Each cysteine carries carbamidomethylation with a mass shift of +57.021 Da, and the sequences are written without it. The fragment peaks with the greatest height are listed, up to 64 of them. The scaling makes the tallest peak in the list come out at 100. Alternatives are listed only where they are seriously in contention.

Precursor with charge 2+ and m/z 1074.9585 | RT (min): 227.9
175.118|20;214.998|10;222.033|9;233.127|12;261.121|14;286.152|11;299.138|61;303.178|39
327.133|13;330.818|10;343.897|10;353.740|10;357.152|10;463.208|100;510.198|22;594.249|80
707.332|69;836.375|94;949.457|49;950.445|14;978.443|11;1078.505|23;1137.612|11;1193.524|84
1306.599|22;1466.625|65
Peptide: YYGGNQCIDEIELMCQR
Certainty: 99%
Alternatives: none
Modifications: only the fixed ones | Chemical formula: C89H137N25O31S3 | Calculated monoisotopic mass: 2147.9074 Da | Share of listed intensity explained: 85% | Protein match: glycine hydroxymethyltransferase (TRIADDRAFT_53932, B3RMF1) | Protein positions: 95-111 | Neutral mass: 2147.902 Da | Order not shown by the fragments: G3-Q6
Interpreted peaks: 463.208 = y3; 836.375 = y6; 1193.524 = y9; 594.249 = y4; 707.332 = y5; 1466.625 = y11; 299.138 = a2; 949.457 = y7; 303.178 = y2; 1078.505 = y8; 1306.599 = y10; 175.118 = y1; 327.133 = b2; 286.152 = y2-NH3; 357.152 = internal GGNQ

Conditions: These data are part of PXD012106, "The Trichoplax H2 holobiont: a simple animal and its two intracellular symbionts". The sample is from Trichoplax sp. H2. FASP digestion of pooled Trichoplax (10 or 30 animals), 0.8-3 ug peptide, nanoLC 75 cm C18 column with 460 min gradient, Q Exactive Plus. Sample details: material: whole animals. Proteolysis: trypsin. The fragmentation method was HCD.